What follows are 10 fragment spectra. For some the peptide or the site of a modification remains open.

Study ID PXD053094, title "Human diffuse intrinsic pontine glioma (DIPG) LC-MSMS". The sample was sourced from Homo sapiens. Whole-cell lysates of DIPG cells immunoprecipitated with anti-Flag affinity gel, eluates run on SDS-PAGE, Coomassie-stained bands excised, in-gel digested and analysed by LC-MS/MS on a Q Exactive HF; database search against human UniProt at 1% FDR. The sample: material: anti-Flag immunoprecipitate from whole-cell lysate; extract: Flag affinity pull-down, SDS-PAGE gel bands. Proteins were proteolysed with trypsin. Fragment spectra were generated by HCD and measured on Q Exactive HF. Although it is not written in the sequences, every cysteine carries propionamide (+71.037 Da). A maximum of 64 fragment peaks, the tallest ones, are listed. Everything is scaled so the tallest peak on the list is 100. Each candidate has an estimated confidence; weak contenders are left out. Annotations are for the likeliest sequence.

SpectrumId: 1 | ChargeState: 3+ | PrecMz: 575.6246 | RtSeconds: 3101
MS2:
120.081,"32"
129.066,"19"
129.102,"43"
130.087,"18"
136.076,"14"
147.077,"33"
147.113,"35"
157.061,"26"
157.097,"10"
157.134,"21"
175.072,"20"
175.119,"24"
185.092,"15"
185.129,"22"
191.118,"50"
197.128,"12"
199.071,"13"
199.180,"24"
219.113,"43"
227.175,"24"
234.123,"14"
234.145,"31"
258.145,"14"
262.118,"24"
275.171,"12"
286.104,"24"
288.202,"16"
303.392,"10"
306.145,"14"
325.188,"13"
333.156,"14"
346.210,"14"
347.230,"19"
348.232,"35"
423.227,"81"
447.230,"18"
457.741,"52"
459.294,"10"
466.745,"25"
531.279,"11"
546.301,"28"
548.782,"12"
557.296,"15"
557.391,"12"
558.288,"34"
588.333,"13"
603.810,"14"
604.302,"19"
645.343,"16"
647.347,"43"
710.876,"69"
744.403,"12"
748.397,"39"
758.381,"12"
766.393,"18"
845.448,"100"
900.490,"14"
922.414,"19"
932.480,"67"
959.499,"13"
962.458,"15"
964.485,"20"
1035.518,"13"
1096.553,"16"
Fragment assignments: 147.113 y1; 275.171 y2; 346.210 y3; 459.294 y4; 588.333 y5; 959.499 y8; 1096.553 y9; 548.782 y9²⁺; 710.876 y12²⁺; 175.072 b2; 129.102 y1-H2O; 130.087 y1-NH3; 258.145 y2-NH3; 603.810 y10-H2O²⁺; 604.302 y10-NH3²⁺; 766.393 y13-H2O²⁺; 157.061 b2-H2O; 286.104 b3-H2O; 147.077 a2; 325.188 PVQ internal
Candidates:
#1 SSEPVQHEEIEIAQK with an M+1 precursor, probability 99%
Calculated mass: 1722.8424 Da | Cleavages seen: 9 of 14 | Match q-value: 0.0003 | Order not shown by the fragments: P4-Q6, E8-I10

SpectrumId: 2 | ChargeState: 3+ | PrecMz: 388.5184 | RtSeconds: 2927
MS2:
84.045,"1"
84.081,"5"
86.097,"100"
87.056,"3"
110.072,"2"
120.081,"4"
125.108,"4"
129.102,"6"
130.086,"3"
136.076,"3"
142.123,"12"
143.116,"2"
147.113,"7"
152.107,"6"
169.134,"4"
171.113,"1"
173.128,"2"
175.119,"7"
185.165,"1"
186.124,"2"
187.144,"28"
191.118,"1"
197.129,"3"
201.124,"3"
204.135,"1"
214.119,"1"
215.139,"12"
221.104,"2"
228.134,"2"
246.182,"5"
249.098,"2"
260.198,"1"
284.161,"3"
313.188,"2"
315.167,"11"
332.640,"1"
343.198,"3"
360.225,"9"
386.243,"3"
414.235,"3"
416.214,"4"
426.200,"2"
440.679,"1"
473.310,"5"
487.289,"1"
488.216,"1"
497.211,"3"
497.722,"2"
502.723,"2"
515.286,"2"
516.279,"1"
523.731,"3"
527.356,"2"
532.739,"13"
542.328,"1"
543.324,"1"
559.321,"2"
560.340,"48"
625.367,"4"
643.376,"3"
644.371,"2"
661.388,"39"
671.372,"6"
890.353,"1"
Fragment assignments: no assignments
Candidates: no peptide assigned

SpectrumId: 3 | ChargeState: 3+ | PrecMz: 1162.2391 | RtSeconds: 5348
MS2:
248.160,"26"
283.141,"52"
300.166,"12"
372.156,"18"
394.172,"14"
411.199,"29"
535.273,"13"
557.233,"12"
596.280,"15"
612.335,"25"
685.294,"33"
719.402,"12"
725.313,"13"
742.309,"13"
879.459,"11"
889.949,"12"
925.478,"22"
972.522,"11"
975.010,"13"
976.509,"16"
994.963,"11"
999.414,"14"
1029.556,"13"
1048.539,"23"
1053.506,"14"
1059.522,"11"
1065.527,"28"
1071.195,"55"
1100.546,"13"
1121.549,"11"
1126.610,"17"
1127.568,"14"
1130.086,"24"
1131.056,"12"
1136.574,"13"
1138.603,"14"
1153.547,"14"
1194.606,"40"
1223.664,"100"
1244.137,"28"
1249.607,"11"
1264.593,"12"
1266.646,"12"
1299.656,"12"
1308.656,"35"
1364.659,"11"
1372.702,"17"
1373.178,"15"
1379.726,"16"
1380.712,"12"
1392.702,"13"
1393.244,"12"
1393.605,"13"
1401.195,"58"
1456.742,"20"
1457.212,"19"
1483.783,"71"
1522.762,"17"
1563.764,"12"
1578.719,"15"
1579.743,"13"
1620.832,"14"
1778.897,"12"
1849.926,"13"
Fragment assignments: no assignments
Candidates: none found

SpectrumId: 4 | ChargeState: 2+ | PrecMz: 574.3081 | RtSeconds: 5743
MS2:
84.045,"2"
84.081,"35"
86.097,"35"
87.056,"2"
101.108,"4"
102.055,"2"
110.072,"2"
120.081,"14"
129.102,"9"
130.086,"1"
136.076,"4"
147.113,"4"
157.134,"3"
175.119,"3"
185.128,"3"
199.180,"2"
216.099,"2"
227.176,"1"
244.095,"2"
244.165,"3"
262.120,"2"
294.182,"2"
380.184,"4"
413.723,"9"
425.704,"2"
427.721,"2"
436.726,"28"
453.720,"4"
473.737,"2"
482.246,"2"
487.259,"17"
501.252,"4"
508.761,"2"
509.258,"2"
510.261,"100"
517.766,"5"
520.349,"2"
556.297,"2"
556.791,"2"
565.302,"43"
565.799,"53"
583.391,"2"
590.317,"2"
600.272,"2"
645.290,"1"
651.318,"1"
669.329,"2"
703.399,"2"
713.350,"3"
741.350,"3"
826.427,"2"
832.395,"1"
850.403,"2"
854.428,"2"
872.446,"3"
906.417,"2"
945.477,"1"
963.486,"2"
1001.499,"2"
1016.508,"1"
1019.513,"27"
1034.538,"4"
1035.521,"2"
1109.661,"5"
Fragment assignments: 147.113 y1; 294.182 y2; 520.349 y4; 850.403 y6; 425.704 y6²⁺; 963.486 y7; 482.246 y7²⁺; 517.766 y8²⁺; 185.128 b2; 741.350 b6; 854.428 b7; 1001.499 b8; 129.102 y1-H2O; 130.086 y1-NH3; 669.329 y5-H2O; 832.395 y6-H2O; 945.477 y7-H2O; 473.737 y7-NH3²⁺; 1016.508 y8-H2O; 508.761 y8-H2O²⁺; 157.134 a2; 713.350 a6; 565.302 precursor-H2O²⁺; 565.799 precursor-NH3²⁺; 199.180 LL-CO internal; 227.176 LL internal; 84.081 imm K-NH3; 86.097 imm L/I; 101.108 imm K; 120.081 imm F; 136.076 imm Y; 509.258 y8-H2O²⁺ iso1
Candidates:
#1 IAIYELLFK + a calcium ion in place of two protons (+37.947 Da) (site open), probability 75%

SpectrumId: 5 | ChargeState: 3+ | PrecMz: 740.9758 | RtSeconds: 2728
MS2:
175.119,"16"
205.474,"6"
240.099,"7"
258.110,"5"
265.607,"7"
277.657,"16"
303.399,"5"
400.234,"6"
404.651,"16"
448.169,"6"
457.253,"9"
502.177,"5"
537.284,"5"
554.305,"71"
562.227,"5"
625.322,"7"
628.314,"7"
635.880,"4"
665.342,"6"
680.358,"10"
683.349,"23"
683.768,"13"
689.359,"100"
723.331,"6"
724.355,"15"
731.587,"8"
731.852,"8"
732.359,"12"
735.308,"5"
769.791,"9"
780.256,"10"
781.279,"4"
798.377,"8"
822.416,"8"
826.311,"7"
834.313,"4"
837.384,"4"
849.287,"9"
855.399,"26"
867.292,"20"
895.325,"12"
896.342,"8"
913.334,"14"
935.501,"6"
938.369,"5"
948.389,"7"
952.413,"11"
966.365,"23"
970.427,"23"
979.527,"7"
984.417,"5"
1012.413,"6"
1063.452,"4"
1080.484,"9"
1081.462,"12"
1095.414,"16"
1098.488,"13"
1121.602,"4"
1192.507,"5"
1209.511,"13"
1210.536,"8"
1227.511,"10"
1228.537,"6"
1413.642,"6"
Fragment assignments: no assignments
Candidates: unassigned

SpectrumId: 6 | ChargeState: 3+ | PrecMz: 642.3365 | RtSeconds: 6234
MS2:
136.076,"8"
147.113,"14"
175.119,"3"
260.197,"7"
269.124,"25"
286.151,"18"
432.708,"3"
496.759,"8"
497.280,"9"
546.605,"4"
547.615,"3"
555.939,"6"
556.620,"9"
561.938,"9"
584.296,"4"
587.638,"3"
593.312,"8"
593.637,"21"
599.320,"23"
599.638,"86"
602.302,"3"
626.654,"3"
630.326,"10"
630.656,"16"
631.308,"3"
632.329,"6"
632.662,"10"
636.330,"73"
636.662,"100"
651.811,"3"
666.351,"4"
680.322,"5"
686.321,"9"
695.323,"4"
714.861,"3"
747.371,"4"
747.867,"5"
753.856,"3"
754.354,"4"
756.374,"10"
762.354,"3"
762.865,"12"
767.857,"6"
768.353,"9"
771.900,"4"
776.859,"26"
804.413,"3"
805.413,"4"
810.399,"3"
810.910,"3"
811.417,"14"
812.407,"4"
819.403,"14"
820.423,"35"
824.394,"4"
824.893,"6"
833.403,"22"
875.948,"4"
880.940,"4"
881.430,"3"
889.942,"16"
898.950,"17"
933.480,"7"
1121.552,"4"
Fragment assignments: no assignments
Candidates: no confident match

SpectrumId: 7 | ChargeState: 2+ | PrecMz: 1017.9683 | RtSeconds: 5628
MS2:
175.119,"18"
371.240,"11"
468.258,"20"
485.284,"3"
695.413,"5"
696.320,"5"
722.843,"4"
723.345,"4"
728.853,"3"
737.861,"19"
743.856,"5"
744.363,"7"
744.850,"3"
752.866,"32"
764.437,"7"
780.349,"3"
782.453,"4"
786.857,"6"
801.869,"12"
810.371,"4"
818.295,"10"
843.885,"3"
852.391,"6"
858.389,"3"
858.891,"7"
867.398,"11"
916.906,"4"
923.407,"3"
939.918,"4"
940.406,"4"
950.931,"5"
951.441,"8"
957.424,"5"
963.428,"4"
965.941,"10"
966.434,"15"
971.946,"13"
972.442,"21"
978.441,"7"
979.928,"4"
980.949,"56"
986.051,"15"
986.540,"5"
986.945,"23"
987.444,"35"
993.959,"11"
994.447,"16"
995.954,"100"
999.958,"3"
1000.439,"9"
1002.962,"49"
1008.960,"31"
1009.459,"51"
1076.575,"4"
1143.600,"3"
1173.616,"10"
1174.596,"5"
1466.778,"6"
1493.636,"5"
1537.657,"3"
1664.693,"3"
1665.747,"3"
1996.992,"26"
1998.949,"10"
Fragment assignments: no assignments
Candidates: unidentified

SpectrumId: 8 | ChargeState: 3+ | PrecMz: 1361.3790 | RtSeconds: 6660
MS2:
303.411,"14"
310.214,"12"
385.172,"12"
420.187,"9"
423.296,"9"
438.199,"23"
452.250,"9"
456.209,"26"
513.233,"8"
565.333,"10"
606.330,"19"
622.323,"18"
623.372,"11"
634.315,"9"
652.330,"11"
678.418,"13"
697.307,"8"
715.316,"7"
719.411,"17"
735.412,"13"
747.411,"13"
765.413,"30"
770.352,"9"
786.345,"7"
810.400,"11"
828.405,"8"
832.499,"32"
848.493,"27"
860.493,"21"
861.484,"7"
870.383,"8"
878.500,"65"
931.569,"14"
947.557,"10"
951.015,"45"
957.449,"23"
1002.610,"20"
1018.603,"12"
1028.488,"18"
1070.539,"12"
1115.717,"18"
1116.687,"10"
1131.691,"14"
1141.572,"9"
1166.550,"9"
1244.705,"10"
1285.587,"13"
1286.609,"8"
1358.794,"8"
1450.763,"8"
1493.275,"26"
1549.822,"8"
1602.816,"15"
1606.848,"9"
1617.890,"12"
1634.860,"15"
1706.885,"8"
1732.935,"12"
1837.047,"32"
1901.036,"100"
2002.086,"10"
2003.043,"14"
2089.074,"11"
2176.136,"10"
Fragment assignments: 622.323 y5; 735.412 y6; 848.493 y7; 947.557 y8; 1018.603 y9; 1131.691 y10; 1358.794 y12; 1617.890 y14; 1732.935 y15; 1901.036 y17; 951.015 y17²⁺; 2002.086 y18; 2089.074 y19; 2176.136 y20; 385.172 b4; 456.209 b5; 652.330 b7; 765.413 b8; 878.500 b9; 1706.885 y32-NH3²⁺; 438.199 b5-H2O; 634.315 b7-H2O; 747.411 b8-H2O; 860.493 b9-H2O; 310.214 PVI internal; 423.296 PVIL internal; 452.250 PSAPV internal; 513.233 PSAEQ internal; 565.333 PSAPVI internal
Candidates:
#1 EAPSAPVILPSAEQTTLEASSTPADMQNILAVLLSQLM[Oxidation]K with an M+1 precursor, probability 50%
#2 EAPSAPVILPSAEQ[Deamidated]TTLEASSTPADMQNILAVLLSQLM[Oxidation]K, probability 40%
The extra dalton could be deamidation or an isotope peak.

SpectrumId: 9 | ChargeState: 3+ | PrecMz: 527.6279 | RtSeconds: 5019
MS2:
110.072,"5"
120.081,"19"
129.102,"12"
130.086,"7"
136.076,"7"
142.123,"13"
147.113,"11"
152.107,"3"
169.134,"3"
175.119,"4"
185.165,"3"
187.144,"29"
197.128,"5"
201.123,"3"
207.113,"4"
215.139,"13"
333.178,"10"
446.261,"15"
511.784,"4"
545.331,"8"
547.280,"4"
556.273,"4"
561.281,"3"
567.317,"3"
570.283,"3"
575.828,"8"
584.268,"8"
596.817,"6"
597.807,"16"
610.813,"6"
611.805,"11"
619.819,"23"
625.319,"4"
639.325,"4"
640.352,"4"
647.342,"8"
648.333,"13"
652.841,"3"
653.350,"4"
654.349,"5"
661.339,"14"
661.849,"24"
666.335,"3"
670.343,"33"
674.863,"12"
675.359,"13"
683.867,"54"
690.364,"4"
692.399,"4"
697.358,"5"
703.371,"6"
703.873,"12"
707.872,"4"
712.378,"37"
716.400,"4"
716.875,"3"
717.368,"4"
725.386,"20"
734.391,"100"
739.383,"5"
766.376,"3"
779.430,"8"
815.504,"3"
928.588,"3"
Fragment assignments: 147.113 y1; 815.504 y7; 928.588 y8; 640.352 y11²⁺; 683.867 y12²⁺; 734.391 y13²⁺; 215.139 b2; 766.376 b7; 129.102 y1-H2O; 130.086 y1-NH3; 674.863 y12-H2O²⁺; 675.359 y12-NH3²⁺; 725.386 y13-H2O²⁺; 197.128 b2-H2O; 187.144 a2
Candidates:
#1 ITSEALLVTQQLVK + a potassium ion in place of a proton (+37.956 Da) (site open), probability 35%

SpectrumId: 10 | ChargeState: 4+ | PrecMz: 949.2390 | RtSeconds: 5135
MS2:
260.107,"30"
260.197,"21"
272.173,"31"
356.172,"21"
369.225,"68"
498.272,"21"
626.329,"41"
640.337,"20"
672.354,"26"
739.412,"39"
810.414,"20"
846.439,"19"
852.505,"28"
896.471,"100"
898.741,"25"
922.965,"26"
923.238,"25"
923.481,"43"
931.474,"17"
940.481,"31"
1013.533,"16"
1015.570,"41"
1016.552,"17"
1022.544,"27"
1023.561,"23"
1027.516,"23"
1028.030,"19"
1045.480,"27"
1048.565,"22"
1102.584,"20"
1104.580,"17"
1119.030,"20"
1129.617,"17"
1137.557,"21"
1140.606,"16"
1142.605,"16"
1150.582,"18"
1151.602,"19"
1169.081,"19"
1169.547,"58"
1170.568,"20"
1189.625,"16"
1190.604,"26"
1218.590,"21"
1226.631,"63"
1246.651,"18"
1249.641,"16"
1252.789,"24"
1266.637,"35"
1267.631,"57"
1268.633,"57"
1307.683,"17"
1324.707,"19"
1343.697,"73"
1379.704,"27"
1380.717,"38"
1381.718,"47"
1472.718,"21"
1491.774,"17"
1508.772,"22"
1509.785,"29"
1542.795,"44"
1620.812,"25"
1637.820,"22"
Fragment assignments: 626.329 y12²⁺; 1267.631 y24²⁺; 1015.570 b10; 810.414 b16²⁺; 940.481 b18²⁺; 1226.631 b35³⁺; 931.474 b18-H2O²⁺
Candidates:
#1 GITVNAVRGFPM[Oxidation]SAAMFLGYELSLQAIRGDHAVTSP with an M+1 precursor, probability 25%
#2 VNATEEMLQQELLSRTSLETQKLDLM[Oxidation]AEISN[Deamidated]LK with an M+1 precursor, probability 15%
#3 VNATEEMLQQELLSRTSLETQKLDLM[Oxidation]AEISNLK with an M+2 precursor, probability 5%